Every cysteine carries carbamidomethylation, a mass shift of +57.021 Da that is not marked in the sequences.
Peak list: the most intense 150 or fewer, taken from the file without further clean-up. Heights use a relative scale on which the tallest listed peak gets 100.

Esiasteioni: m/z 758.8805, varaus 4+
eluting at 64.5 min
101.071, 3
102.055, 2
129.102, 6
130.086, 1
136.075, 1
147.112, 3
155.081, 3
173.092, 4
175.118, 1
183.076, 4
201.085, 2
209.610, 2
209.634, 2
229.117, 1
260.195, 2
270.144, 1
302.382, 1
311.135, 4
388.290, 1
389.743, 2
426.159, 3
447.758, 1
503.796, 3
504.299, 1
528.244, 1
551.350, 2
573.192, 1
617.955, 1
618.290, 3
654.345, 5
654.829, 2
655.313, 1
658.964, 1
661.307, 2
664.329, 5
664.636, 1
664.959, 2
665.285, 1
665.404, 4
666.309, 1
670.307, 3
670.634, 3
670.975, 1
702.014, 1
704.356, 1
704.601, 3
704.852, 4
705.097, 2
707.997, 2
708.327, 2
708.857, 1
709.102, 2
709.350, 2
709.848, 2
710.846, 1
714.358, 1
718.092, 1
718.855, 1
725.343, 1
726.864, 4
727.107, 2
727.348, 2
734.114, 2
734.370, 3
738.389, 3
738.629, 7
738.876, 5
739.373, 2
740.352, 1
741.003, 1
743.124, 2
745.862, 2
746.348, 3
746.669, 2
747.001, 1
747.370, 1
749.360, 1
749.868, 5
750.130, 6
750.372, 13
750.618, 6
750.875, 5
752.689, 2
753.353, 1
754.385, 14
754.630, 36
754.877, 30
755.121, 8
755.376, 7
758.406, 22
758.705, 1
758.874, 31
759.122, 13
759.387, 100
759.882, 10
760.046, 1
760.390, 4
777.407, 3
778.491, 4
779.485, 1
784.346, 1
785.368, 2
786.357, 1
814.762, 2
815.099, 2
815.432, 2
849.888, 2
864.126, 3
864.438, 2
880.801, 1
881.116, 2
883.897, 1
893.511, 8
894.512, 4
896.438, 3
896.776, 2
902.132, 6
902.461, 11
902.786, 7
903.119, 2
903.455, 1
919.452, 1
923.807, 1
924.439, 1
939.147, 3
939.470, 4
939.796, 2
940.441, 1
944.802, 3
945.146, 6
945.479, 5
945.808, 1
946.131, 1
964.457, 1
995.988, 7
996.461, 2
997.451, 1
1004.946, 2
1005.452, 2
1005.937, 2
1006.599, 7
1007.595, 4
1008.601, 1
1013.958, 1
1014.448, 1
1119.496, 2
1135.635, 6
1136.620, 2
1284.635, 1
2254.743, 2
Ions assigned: 101.071 immonium Q | 102.055 a1 | 129.102 y1-H2O | 130.086 y1-NH3 | 136.075 immonium Y | 147.112 y1 | 173.092 a2 | 183.076 b2-H2O | 201.085 b2 | 260.195 y2 | 311.135 b3-H2O | 388.290 y3 | 389.743 y6 2+ | 426.159 b4-H2O | 503.796 y8 2+ | 504.299 y8 2+ M+1 | 551.350 y4 | 573.192 b5-H2O | 665.404 y5 | 708.857 y23 4+ | 709.102 y23 4+ M+1 | 709.350 y23 4+ M+2 | 754.385 prec-H2O 4+ | 754.630 prec-NH3 4+ | 754.877 prec-NH3 4+ M+1 | 755.121 prec-NH3 4+ M+2 | 755.376 prec-NH3 4+ M+3 | 758.874 prec 4+ | 759.122 prec 4+ M+1 | 778.491 y6 | 814.762 y20 3+ | 815.099 y20 3+ M+1 | 815.432 y20 3+ M+2 | 883.897 b15-H2O 2+ | 893.511 y7 | 894.512 y7 M+1 | 902.132 y22 3+ | 902.461 y22 3+ M+1 | 940.441 b16-H2O 2+ | 944.802 y23 3+ | 1004.946 b17-H2O 2+ | 1005.452 b17-H2O 2+ M+1 | 1006.599 y8 | 1007.595 y8 M+1 | 1008.601 y8 M+2 | 1013.958 b17 2+ | 1119.496 b19-NH3 2+ | 1135.635 y9
Candidate sequences:
1. EAQDM(+15.99)LNHSEKEKNNLEIDLNYKLK, fairly confident
PTMs: oxidation on M5
Molecular formula: C129H210N36O46S
Monoisotopic mass: 3031.4921 Da
Bonds covered: 12 of 24
Organism: Homo sapiens
Measured neutral mass: 3031.493 Da
Stretches of unproven order: E1-A2, D4-M5, L6-L16

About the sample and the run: The sample under study is from Homo sapiens. Experimental condition: material: cultured breast cancer cells. The protease here was trypsin. The data were collected using HCD fragmentation.